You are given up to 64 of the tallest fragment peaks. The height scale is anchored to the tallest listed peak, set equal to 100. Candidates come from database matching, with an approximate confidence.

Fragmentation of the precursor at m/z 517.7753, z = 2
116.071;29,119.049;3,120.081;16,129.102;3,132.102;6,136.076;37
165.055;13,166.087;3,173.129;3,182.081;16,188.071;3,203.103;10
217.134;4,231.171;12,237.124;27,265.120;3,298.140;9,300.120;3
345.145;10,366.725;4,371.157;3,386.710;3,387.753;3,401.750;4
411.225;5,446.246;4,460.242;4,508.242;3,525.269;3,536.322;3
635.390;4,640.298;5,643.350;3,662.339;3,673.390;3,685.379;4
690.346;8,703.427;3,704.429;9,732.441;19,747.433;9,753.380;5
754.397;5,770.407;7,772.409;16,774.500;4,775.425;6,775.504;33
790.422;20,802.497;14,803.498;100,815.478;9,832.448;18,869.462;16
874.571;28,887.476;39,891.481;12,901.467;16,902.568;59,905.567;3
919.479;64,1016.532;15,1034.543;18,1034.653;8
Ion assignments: 116.071 y(1) | 203.103 y(2) | 643.350 y(6) | 790.422 y(7) | 887.476 y(8) | 662.339 b(5) | 775.425 b(6) | 832.448 b(7) | 919.479 b(8) | 460.242 b(8)²⁺ | 772.409 y(7)-H2O | 386.710 y(7)-H2O²⁺ | 869.462 y(8)-H2O | 901.467 b(8)-H2O | 217.134 a(2) | 747.433 a(6) | 891.481 a(8) | 1034.543 precursor | 685.379 int(PFRNLG) | 120.081 imm. F
Likeliest peptide: FPFRNLGSP
Reliability: 0.99
Modifications: none; Calculated monoisotopic mass: 1033.5345 Da; Matched intensity: 37%; Backbone bonds with an ion: 7 of 8; Protein: TERF1-interacting nuclear factor 2 (TINF2, Q9BSI4); Protein's organism: Homo sapiens; Neutral mass: 1033.536 Da

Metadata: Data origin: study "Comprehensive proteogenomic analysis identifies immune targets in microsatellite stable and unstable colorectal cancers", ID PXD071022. The origin of the sample is Homo sapiens. The sample: material: primary tumor tissue (colon); clinical group: colorectal adenocarcinoma; extract: HLA class I peptides (W6/32 immunoprecipitation). There was no protease digestion in this experiment. MS/MS acquired on Orbitrap Ascend.